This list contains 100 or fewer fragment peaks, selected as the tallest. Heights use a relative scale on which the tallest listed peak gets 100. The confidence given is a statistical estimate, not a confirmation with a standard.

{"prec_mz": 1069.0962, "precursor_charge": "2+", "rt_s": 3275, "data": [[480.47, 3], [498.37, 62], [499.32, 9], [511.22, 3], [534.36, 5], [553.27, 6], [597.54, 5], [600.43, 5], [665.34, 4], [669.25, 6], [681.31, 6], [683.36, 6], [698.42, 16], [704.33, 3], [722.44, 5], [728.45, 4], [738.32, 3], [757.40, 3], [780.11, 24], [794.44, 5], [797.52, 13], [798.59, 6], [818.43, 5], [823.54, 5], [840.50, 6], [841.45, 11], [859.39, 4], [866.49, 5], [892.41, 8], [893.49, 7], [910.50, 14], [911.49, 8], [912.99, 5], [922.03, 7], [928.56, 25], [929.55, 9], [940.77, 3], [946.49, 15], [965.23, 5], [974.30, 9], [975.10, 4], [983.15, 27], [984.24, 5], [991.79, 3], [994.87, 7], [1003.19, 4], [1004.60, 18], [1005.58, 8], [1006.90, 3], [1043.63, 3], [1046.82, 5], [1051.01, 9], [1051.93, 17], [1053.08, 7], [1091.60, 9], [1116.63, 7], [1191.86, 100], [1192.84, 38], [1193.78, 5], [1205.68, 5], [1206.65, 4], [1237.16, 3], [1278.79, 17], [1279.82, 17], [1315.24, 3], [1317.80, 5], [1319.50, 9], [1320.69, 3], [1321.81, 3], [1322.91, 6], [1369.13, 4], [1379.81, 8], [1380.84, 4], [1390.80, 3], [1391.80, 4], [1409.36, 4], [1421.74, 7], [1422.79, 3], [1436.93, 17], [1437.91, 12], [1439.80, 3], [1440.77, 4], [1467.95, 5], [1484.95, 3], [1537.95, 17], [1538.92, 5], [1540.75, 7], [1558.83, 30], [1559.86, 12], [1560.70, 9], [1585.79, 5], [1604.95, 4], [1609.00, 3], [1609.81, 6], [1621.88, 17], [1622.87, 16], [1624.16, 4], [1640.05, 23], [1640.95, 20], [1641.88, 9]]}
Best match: TAPTSAATGTSPPSLVTVPLLR 99%
Precursor mass error: -0.6 ppm | Explained intensity: 56% | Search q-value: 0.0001 | Protein match: Uncharacterized protein (Tb10.70.5720, Q38C38) | Protein positions: 19-40
Annotated peaks:
- 498.37: y4
- 597.54: y5
- 698.42: y6
- 797.52: y7
- 910.50: y8
- 1191.86: y11
- 1278.79: y12
- 1379.81: y13
- 1436.93: y14
- 1537.95: y15
- 1609.00: y16
- 840.50: y17 2+
- 983.15: y20 2+
- 600.43: b7
- 859.39: b10
- 946.49: b11
- 1043.63: b12
- 1439.80: b16
- 1540.75: b17
- 974.30: y20-H2O 2+
- 511.22: b6-H2O
- 683.36: b8-H2O
- 841.45: b10-H2O
- 928.56: b11-H2O
- 1421.74: b16-H2O
- 1621.88: b18-H2O
- 499.32: y4 iso1
- 798.59: y7 iso1
- 911.49: y8 iso1
- 929.55: b11-H2O iso1
- 1192.84: y11 iso1
- 1279.82: y12 iso1
- 1380.84: y13 iso1
- 1422.79: b16-H2O iso1
- 1437.91: y14 iso1
- 1538.92: y15 iso1
- 1622.87: b18-H2O iso1

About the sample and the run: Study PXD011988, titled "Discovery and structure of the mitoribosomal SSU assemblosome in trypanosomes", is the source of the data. The sample was taken from Trypanosoma brucei brucei TREU927. Experimental condition: strain: TREU927; material: affinity-purified mitoribosomal small subunit assembly intermediate. The protease here was trypsin. For these measurements the instrument was LTQ Orbitrap Elite. Fragment tolerance: 0.5 m/z.